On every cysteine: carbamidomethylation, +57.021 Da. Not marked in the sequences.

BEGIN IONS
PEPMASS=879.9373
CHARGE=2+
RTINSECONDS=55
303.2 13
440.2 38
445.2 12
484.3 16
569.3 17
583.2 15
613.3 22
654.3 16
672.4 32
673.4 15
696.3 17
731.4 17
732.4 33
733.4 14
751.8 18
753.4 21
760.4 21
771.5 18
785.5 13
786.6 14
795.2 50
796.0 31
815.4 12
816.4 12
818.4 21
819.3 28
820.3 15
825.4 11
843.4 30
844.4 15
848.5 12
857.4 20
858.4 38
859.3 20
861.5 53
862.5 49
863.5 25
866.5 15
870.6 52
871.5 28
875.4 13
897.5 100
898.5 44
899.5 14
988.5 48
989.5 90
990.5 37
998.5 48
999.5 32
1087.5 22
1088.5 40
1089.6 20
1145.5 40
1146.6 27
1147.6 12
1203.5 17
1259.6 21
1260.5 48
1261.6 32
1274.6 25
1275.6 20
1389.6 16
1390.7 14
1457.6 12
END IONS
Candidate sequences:
- VASIEGDVLGSYQHGAR [low, 50%]
- VASLEGDVLGSYQHGAR [low, 50%]
The I/L forms fit the peaks equally well.
Observed mass: 1757.860 Da
Fragment assignments for the first candidate: [(303.2, "y3"), (440.2, "y4"), (654.3, "b7-H2O"), (672.4, "b7"), (673.4, "b7 13C"), (731.4, "y6"), (753.4, "b8-H2O"), (771.5, "b8"), (795.2, "y15++"), (818.4, "y7"), (857.4, "y8-H2O"), (866.5, "b9-H2O"), (870.6, "prec-H2O++"), (875.4, "y8"), (988.5, "y9"), (1087.5, "y10"), (1259.6, "y12")]

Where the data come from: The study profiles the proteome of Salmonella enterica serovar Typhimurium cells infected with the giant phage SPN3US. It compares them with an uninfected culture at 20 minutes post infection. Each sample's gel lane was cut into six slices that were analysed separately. The sample was digested using trypsin. Instrument used: LTQ Orbitrap Velos. Fragment tolerance: 0.5 m/z.